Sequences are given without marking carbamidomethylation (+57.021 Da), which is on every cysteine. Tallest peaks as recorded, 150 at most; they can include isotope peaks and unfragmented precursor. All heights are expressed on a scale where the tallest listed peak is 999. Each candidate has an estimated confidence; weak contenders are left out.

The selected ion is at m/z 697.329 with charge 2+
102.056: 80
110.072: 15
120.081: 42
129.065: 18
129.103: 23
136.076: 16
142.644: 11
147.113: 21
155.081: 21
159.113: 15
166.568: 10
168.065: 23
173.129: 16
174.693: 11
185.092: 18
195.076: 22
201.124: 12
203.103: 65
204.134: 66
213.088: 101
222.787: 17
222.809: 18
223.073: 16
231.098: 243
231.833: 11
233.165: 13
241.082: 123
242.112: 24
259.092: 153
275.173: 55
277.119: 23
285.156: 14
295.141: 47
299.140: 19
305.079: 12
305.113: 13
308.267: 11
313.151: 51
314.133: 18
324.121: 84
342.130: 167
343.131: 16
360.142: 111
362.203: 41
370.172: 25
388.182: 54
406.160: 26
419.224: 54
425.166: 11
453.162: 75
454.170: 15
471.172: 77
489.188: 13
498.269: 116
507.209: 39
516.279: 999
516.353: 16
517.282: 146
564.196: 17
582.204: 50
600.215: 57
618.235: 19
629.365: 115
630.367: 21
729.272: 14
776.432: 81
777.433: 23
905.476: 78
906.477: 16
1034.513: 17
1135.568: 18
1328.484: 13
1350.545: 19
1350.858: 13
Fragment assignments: a1 (102.056); imm. F (120.081); internal AG (129.065); y1-H2O (129.103); y1 (147.113); internal PG (155.081); y2 (204.134); a2 (231.098); b2-H2O (241.082); internal PGS (242.112); b2 (259.092); y3 (275.173); internal EF (277.119); internal PGSA (313.151); b3-H2O (342.130); b3-H2O 13C (343.131); b3 (360.142); y4 (362.203); internal PGSAG (370.172); internal EEF (406.160); y5 (419.224); b4-H2O (471.172); b4 (489.188); y6-H2O (498.269); internal TEEF (507.209); y6 (516.279); y6 13C (517.282); b5-H2O (600.215); b5 (618.235); y7 (629.365); y7 13C (630.367); y8 (776.432); y8 13C (777.433); y9 (905.476); y9 13C (906.477); y10 (1034.513); y11 (1135.568)
Top candidate: EETEEFIPGSAGK
Confidence: high, 99%
Modified residues: none; Elemental formula: C60H92N14O24; Matched intensity: 78%; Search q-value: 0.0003; Protein: Hyaluronan/mRNA-binding protein domain-containing protein (SMACR_05296, A0A8S8ZNC7); Organism: Sordaria macrospora

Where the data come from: In terms of species, the sample is from Sordaria macrospora. Proteins were cut into peptides with trypsin. The spectra come from Q Exactive HF, and fragmentation was by HCD.